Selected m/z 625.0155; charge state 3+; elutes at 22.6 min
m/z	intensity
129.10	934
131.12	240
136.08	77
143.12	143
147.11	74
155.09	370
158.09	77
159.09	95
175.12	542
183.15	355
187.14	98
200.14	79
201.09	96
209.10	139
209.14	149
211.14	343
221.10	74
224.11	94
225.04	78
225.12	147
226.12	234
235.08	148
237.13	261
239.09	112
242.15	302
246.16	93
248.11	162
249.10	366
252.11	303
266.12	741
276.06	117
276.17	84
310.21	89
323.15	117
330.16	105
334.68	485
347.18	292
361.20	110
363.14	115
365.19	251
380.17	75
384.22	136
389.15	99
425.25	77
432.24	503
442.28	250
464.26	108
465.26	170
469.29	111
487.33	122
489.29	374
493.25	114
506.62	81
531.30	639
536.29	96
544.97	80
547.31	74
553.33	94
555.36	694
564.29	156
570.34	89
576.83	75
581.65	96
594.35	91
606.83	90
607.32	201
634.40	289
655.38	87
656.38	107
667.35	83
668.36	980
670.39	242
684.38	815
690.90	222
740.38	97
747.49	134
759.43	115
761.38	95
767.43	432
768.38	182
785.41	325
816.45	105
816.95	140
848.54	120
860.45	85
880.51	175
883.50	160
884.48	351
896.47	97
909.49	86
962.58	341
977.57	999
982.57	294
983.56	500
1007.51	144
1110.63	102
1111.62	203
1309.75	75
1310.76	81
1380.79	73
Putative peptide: LQNHAGFKPLVHVAWR
How sure: confident, 99%
Modified residues: none; Elemental formula: C88H133N27O19; Mass error: -1.3 ppm; From protein: Peptidoglycan-binding protein CsiV (VSAL_II0697, B6ERW7); Organism: Aliivibrio salmonicida; Residues whose order the peaks leave open: L1-Q2, G6-F7
Ions assigned:
* 977.57 = y8
* 668.36 = y5
* 266.12 = internal HAG
* 531.30 = y4
* 175.12 = y1
* 432.24 = y3
* 334.68 = y5 2+
* 767.43 = y6
* 489.29 = y8 2+
* 242.15 = b2
* 690.90 = y12 2+
* 768.38 = b7
* 880.51 = y7
* 465.26 = a4
* 564.29 = b5
* 225.12 = b2-NH3
* 816.95 = y14 2+ isotope
* 384.22 = y6 2+
* 323.15 = internal NHA
* 759.43 = y13 2+
* 493.25 = b4
* 361.20 = y2
* 816.45 = y14 2+
* 896.47 = b8
* 740.38 = a7
* 536.29 = a5
* 159.09 = imm(W)
* 553.33 = y9 2+
* 310.21 = internal PLV
* 655.38 = y11 2+
* 506.62 = y13 3+
* 1310.76 = y11 isotope
* 158.09 = y1-NH3
* 1309.75 = y11
* 380.17 = internal QNH
* 1380.79 = y12

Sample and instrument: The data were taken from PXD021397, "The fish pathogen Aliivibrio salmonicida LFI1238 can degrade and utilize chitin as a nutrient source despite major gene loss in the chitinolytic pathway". The sample was obtained from Aliivibrio salmonicida LFI1238. The sample: strain: LFI1238; medium: minimal medium with 1% beta-chitin as sole carbon source; time: mid-exponential phase. Proteolytic enzyme: trypsin. Recorded with HCD fragmentation (instrument: Q Exactive).